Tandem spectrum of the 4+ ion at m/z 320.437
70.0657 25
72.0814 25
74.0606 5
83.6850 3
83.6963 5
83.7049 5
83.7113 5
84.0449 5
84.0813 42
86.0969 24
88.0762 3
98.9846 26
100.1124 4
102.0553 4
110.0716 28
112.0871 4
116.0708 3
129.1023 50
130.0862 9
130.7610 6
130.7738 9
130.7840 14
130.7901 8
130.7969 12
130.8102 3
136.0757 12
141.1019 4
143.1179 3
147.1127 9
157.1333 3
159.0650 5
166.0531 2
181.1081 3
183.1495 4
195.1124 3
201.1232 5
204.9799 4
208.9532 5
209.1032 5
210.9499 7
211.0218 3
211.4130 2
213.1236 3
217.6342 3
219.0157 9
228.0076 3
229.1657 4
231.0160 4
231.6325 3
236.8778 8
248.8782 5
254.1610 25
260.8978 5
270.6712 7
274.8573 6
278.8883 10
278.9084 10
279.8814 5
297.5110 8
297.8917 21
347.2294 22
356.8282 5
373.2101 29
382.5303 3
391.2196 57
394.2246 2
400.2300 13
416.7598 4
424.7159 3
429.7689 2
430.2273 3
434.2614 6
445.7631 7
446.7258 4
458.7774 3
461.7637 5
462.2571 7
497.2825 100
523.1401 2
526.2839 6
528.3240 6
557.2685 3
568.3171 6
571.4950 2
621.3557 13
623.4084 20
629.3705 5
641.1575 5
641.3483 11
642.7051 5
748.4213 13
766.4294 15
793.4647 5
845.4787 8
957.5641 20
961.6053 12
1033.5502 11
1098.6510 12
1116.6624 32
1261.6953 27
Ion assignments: 147.1127 = y1+, 74.0606 = y1++, 528.3240 = y4+, 629.3705 = y5+, 766.4294 = y6+, 461.7637 = y8++, 526.2839 = y9++, 129.1023 = y1-H2O+, 130.0862 = y1-NH3+, 748.4213 = y6-H2O+, 1033.5502 = y9-H2O+, 70.0657 = P immonium, 72.0814 = V immonium, 84.0449 = E-H2O immonium, 84.0813 = K-NH3 immonium, 102.0553 = E immonium, 110.0716 = H immonium, 112.0871 = R-NH3 immonium
Ranked matches:
#1 KVEGVHTPRQK, 0.98
Formula: C55H95N19O16 | Calculated mass: 1277.7204 Da | Explained intensity: 25% | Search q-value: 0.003 | Precursor neutral mass: 1277.719 Da | Stretches of unproven order: K1-V2, G4-V5, P8-Q10

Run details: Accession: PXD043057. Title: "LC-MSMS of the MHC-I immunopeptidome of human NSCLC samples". Source species: Homo sapiens. Sample details: material: lung tumor tissue; clinical group: non-small cell lung carcinoma; extract: MHC class I immunoprecipitation (W6/32), eluted peptides. No enzymatic digestion preceded the measurement of these peptides. Data acquired on orbitrap.